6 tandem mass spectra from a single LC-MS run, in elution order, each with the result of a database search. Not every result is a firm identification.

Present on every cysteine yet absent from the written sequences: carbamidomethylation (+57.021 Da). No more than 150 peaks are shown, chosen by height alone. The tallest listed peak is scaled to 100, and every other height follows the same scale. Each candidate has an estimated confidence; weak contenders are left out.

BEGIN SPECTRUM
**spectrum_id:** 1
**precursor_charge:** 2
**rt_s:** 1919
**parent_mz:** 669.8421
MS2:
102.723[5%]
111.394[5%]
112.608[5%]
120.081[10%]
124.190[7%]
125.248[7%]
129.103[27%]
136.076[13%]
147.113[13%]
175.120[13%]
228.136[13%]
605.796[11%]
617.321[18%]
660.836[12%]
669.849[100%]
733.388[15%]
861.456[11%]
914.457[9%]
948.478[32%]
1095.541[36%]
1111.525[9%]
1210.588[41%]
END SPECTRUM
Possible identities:
  KDFSQSQ(deam)LGTAR, probability 0.90
Backbone bonds with an ion: 6 of 11 | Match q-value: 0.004 | Precursor neutral mass: 1337.670 Da
Fragment ions:
- immonium F, 120.081
- y1, 175.120
- y11²⁺, 605.796
- parent-H2O²⁺, 660.836
- y7, 733.388
- y8, 861.456
- y9, 948.478
- y10, 1095.541
- y11, 1210.588

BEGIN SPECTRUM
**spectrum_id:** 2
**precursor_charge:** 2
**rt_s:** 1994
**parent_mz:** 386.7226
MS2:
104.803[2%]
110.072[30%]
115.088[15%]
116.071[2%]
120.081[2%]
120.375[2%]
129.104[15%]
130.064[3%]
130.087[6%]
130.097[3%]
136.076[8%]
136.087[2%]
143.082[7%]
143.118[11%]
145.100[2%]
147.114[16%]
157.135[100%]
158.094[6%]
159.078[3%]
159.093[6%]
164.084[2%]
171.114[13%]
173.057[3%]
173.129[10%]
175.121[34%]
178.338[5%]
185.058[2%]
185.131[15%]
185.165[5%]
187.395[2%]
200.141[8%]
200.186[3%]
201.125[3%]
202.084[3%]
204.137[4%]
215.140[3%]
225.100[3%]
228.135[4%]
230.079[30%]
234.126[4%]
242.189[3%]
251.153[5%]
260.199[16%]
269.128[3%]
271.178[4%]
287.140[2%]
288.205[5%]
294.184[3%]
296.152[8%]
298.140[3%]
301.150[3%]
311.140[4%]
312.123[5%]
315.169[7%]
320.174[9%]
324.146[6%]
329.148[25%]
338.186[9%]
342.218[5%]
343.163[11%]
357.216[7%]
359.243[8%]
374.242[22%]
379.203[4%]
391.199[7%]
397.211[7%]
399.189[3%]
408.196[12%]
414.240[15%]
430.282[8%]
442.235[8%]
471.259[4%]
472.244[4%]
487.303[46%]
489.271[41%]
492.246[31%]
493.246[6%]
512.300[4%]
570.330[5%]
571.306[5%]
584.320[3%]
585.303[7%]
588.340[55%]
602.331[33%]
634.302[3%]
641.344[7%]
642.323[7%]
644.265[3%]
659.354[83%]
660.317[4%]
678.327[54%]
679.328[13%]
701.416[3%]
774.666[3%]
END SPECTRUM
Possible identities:
  LGN(deam)GAALR, probability 0.99
Backbone bonds with an ion: 7 of 7 | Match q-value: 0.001 | Precursor neutral mass: 771.431 Da
Fragment ions:
- a2, 143.118
- y1-NH3, 158.094
- b2, 171.114
- y1, 175.121
- internal GN(deam)G, 230.079
- y2-NH3, 271.178
- y2, 288.205
- a4, 315.169
- y3-NH3, 342.218
- b4, 343.163
- y3, 359.243
- y4, 430.282
- y5, 487.303
- y6-NH3, 585.303
- y6, 602.331
- y7-NH3, 642.323
- y7, 659.354

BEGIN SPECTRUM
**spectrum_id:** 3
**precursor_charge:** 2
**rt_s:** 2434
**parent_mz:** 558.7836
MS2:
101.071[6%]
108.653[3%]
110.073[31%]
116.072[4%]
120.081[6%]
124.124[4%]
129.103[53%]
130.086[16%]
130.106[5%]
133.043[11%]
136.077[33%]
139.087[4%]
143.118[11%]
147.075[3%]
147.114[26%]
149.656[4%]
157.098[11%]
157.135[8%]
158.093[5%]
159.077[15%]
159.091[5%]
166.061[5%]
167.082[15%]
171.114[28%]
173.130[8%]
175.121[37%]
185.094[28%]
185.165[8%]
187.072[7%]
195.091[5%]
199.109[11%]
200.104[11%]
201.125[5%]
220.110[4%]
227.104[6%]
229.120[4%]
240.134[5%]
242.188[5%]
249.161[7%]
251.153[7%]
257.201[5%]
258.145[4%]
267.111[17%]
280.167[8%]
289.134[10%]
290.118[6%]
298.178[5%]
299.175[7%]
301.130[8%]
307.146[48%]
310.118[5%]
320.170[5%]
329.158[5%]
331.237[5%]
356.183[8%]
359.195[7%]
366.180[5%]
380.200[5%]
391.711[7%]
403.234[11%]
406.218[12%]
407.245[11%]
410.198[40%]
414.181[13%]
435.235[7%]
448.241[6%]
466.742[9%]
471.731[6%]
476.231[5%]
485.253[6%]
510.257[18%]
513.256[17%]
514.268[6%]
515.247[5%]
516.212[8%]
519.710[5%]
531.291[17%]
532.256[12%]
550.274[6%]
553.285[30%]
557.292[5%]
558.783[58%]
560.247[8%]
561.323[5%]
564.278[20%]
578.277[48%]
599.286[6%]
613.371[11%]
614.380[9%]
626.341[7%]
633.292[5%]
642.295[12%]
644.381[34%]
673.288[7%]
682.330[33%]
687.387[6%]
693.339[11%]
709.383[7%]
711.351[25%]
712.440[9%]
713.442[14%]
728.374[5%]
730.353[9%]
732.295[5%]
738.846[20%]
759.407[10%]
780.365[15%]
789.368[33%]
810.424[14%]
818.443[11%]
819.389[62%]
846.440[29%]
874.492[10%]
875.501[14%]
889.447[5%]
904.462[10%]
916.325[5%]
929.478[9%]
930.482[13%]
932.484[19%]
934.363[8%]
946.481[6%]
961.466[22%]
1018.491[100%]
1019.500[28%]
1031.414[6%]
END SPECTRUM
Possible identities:
  PSIHEFVCK, probability 0.99
Backbone bonds with an ion: 8 of 8 | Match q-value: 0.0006 | Precursor neutral mass: 1115.553 Da | Peptide ends: one end was not made by the enzyme
Fragment ions:
- immonium H, 110.073
- immonium F, 120.081
- y1-H2O, 129.103
- y1-NH3, 130.086
- y1-H2O 13C, 130.106
- immonium C(cam), 133.043
- y1, 147.114
- a2, 157.098
- b2-H2O, 167.082
- b2, 185.094
- b3-H2O, 280.167
- y2-H2O, 289.134
- y2-NH3, 290.118
- b3, 298.178
- y2, 307.146
- b6²⁺, 356.183
- y3, 406.218
- a4, 407.245
- y6²⁺, 410.198
- internal HEF, 414.181
- b4, 435.235
- y7²⁺, 466.742
- y8²⁺, 510.257
- parent-NH3²⁺, 550.274
- y4, 553.285
- parent²⁺, 558.783
- b5, 564.278
- y5, 682.330
- b6-H2O, 693.339
- b6, 711.351
- b7, 810.424
- y6, 819.389
- y7, 932.484

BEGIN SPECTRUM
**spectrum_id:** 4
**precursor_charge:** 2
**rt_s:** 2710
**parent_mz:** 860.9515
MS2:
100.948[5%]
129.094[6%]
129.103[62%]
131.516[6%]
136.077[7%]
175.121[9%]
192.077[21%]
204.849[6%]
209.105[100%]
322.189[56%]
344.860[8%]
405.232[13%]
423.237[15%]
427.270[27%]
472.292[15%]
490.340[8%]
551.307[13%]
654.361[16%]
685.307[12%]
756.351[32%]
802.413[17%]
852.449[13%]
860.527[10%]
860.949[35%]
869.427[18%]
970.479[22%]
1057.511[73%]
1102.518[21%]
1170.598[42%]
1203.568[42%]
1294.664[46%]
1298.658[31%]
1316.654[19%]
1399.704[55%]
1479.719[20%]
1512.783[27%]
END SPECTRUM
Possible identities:
  KIYITGQDSNQ(deam)PSLR, probability 0.55
  KIYITGQDSN(deam)QPSLR, probability 0.40
The peaks do not settle the modification site.
Precursor neutral mass: 1719.888 Da
Fragment ions, taking the likeliest candidate:
- immonium Y, 136.077
- y1, 175.121
- y4, 472.292
- y7, 802.413
- parent-NH3²⁺, 852.449
- parent²⁺, 860.949
- y10, 1102.518
- y11, 1203.568
- y12, 1316.654
- y13, 1479.719

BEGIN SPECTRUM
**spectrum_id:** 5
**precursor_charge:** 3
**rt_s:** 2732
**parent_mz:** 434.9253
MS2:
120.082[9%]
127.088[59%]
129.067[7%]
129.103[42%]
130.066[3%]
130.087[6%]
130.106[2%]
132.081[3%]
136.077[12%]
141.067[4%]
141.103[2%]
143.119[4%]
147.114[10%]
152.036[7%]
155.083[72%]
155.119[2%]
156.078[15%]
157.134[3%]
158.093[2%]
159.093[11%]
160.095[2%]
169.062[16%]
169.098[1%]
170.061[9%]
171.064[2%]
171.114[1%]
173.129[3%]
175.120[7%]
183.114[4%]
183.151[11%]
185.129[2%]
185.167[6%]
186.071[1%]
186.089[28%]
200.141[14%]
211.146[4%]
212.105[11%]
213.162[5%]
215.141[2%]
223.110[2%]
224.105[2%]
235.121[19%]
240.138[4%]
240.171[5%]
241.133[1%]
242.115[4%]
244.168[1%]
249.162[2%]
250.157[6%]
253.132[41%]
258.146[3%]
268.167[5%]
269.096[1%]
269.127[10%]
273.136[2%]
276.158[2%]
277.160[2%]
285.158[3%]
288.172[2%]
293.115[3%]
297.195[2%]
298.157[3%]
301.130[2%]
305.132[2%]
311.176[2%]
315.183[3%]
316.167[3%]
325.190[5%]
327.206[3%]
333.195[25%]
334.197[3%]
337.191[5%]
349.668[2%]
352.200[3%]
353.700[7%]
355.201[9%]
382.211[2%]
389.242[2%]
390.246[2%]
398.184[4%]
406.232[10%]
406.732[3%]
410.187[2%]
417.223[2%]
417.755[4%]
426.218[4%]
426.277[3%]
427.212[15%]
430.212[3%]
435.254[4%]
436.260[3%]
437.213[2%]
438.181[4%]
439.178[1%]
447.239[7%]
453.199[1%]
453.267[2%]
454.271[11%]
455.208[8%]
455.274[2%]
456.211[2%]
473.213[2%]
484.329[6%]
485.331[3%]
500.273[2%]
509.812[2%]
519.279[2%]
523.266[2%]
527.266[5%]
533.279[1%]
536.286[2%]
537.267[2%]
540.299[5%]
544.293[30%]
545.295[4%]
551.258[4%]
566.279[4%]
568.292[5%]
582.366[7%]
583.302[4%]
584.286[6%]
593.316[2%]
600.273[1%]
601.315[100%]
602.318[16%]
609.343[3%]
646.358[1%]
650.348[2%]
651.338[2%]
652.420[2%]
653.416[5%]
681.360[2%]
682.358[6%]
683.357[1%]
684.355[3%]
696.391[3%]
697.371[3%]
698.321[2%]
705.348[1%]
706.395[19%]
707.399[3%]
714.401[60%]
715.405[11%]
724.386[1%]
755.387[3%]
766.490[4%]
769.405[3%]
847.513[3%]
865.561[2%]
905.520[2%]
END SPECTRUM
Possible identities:
  GQVLAKPGSIVPH, probability 0.85
Backbone bonds with an ion: 9 of 12 | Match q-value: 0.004 | Precursor neutral mass: 1301.754 Da | Peptide ends: one end was not made by the enzyme
Fragment ions:
- y1, 156.078
- a2, 158.093
- b2-NH3, 169.062
- b2, 186.089
- y2-H2O, 235.121
- y2, 253.132
- b3, 285.158
- y3, 352.200
- y7²⁺, 353.700
- y8²⁺, 417.755
- y9²⁺, 453.267
- y10²⁺, 509.812
- y6, 609.343
- y7, 706.395
- y7 13C, 707.399
- y9, 905.520

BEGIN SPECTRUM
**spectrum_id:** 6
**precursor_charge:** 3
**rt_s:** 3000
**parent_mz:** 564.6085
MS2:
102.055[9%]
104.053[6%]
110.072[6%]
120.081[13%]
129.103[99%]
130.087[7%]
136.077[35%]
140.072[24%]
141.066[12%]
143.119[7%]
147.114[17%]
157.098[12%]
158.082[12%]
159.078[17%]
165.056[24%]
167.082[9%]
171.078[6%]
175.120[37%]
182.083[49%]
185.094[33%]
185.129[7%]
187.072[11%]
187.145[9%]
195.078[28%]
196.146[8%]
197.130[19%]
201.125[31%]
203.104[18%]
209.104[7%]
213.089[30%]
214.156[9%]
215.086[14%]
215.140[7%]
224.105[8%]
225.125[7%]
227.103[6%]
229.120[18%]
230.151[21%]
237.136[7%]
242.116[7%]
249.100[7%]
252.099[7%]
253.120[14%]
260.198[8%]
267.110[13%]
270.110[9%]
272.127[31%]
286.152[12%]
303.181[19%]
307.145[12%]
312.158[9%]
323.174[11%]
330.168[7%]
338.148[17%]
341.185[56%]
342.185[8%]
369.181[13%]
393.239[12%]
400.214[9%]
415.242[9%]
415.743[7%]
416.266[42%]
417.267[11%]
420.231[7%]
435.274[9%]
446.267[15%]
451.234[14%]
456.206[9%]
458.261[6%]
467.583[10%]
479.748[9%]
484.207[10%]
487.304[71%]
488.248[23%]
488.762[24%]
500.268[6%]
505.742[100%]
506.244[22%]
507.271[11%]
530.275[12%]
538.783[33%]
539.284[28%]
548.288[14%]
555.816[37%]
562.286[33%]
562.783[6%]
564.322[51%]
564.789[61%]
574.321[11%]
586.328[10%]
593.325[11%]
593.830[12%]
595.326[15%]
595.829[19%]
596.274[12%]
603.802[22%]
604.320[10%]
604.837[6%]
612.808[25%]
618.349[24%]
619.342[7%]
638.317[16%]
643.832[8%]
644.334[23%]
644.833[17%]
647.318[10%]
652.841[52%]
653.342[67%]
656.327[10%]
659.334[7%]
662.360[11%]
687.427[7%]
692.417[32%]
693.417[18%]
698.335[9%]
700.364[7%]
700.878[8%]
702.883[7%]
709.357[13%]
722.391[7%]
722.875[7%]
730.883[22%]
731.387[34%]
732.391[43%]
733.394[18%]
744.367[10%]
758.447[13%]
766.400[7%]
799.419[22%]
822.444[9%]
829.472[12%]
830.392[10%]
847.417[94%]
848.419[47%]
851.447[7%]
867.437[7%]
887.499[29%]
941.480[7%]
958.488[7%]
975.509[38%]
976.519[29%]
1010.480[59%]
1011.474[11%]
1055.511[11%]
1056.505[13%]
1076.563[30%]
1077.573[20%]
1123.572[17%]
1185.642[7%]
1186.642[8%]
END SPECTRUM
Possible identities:
  VHRPFEEDITSQAY, probability 0.99
Backbone bonds with an ion: 9 of 13 | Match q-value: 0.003 | Precursor neutral mass: 1690.804 Da | Peptide ends: one end was not made by the enzyme
Fragment ions:
- immonium E, 102.055
- immonium H, 110.072
- immonium F, 120.081
- immonium Y, 136.077
- y1, 182.083
- b2, 237.136
- y2, 253.120
- b3, 393.239
- b8²⁺, 505.742
- b8²⁺ 13C, 506.244
- b9²⁺, 562.286
- b9²⁺ 13C, 562.783
- b10-H2O²⁺, 603.802
- b10²⁺, 612.808
- b11-H2O²⁺, 647.318
- b11²⁺, 656.327
- b6, 766.400
- b8, 1010.480
- b9, 1123.572

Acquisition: Cleaved with trypsin. These are HCD spectra acquired on Orbitrap Fusion Lumos.